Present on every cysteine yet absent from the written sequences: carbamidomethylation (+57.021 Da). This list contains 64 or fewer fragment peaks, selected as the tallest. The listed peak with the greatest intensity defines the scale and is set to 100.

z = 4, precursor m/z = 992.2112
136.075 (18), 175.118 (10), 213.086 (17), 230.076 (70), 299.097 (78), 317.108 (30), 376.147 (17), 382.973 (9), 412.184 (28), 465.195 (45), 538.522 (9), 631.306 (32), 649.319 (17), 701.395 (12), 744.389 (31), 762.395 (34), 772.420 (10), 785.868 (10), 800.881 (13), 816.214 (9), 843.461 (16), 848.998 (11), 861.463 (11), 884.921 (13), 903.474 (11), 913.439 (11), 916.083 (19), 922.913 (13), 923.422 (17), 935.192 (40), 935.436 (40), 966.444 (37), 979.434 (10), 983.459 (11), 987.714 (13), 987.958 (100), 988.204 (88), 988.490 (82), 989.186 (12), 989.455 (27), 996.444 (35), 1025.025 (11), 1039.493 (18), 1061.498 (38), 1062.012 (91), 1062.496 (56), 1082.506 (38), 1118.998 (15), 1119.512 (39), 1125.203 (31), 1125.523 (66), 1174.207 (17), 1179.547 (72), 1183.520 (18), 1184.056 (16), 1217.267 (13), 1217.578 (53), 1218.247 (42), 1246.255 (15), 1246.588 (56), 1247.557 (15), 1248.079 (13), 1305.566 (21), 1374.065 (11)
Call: NDSIYEELQKHDKEDFPASWRSEEEMAAEAAALR
Estimated confidence: highly likely
Lower-ranked matches: none
Elemental formula: C170H257N47O61S; Monoisotopic mass: 3964.8174 Da; Backbone bonds with an ion: 13 of 33; From protein: Bis(5'-adenosyl)-triphosphatase (FHIT, P49789); Residues: 110-143
Peak labels:
m/z 136.075: Imm-Y
m/z 175.118: y1
m/z 230.076: b2
m/z 299.097: b3-H2O
m/z 317.108: b3
m/z 412.184: b4-H2O
m/z 701.395: y7
m/z 772.420: y8
m/z 800.881: b13++
m/z 903.474: y9
m/z 916.083: y24+++
m/z 922.913: b15++
m/z 923.422: b15++ iso1
m/z 987.714: parent-H2O++++
m/z 987.958: y18++
m/z 996.444: b16++
m/z 1061.498: y19++
m/z 1118.998: y20++
m/z 1125.203: y29+++
m/z 1179.547: y30+++
m/z 1183.520: y21++
m/z 1217.267: y31+++
m/z 1246.255: y32+++
m/z 1246.588: y32+++ iso1

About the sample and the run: The sample under study is from Homo sapiens. Cleavage enzyme: trypsin. Fragmentation mode: HCD.